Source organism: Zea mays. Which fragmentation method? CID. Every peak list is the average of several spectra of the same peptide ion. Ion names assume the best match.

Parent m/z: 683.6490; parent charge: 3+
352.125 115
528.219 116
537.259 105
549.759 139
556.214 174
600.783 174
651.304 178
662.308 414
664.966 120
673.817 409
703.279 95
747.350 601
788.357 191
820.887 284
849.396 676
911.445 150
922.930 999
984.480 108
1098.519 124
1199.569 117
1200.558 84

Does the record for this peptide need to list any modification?
Yes. On the peptide: oxidation on M2.

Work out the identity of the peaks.
537.259,y5
651.304,y6
788.357,y7
984.480,y9
1098.519,y11
549.759,y11++
1199.569,y12
673.817,y13++
747.350,y14++
820.887,y15++
849.396,y16++
922.930,y17++
352.125,b3
556.214,b5
703.279,b6
528.219,a5
662.308,prec-CH4SO+++
1200.558,y12 iso1

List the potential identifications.
GM[Oxidation]FGFFFTGGPVHNFGDAK, confident

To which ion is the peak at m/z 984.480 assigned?
Ion y9 is the peak at m/z 984.480: the last 9 residues (PVHNFGDAK), charge 1+.

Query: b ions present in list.
b3, b5 and b6.

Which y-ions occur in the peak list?
y5, y6, y7, y9, y11, y12, y13, y14, y15, y16 and y17.

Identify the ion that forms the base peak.
The annotation at m/z 922.930 is y17++, which stands for the last 17 residues (FGFFFTGGPVHNFGDAK), charge 2+.